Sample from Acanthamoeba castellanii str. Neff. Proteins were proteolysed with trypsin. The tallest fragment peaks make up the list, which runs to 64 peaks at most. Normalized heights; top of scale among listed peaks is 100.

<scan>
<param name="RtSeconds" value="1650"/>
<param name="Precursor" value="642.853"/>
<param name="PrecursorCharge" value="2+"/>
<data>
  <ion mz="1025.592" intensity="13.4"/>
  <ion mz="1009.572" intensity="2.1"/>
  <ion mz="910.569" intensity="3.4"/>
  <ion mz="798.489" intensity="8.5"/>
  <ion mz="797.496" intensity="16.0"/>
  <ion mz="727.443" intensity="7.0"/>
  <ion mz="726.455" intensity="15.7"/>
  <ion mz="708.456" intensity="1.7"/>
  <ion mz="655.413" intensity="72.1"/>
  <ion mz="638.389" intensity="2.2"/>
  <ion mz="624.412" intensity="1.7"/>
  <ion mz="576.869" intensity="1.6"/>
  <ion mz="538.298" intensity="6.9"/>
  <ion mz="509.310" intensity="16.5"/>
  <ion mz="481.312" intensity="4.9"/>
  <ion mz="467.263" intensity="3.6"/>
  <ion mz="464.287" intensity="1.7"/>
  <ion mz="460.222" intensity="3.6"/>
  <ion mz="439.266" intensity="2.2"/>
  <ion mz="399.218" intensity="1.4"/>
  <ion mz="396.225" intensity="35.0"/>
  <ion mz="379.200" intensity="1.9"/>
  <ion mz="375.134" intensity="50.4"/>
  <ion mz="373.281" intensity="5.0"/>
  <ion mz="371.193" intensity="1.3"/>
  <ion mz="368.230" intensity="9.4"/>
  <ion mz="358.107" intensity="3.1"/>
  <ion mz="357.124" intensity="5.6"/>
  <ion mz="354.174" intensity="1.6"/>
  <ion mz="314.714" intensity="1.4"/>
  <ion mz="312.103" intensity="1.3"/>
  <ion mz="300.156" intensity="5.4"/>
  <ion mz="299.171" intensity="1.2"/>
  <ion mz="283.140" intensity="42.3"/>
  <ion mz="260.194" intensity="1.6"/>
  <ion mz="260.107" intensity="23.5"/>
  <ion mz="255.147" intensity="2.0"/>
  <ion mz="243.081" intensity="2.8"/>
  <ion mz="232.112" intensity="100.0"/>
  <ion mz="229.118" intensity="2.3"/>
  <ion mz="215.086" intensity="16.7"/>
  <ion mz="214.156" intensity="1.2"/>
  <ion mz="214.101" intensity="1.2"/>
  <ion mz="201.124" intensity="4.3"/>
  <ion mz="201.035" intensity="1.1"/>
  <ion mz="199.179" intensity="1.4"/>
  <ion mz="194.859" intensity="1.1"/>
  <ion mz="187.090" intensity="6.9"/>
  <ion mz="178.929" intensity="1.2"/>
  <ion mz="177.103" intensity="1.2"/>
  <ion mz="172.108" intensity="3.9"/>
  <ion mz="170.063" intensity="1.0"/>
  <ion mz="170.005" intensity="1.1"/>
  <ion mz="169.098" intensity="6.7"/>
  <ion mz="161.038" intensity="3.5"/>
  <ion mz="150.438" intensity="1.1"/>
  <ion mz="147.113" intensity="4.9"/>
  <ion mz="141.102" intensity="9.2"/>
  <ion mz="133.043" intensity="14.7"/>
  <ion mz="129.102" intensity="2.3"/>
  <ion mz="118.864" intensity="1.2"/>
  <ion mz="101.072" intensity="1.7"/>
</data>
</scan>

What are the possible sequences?
* C[Carbamidomethyl]VDIAAPGQLIK	confident

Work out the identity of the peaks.
147.11,y1
260.19,y2
373.28,y3
655.41,y6
726.46,y7
797.50,y8
910.57,y9
1025.59,y10
260.11,b2
375.13,b3
129.10,y1-H2O
638.39,y6-NH3
357.12,b3-H2O
133.04,a1
232.11,a2
141.10,int(AP-CO)
169.10,int(AP)
201.12,int(DI-CO)
229.12,int(DI)
283.14,int(PGQ)
299.17,int(GQL)
300.16,int(DIA)
354.17,int(APGQ)
371.19,int(DIAA)
396.23,int(PGQL)
509.31,int(PGQLI)
101.07,imm(Q)

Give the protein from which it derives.
Serine proteinase (ACA1_155550, L8H1H6), residues 273 to 284.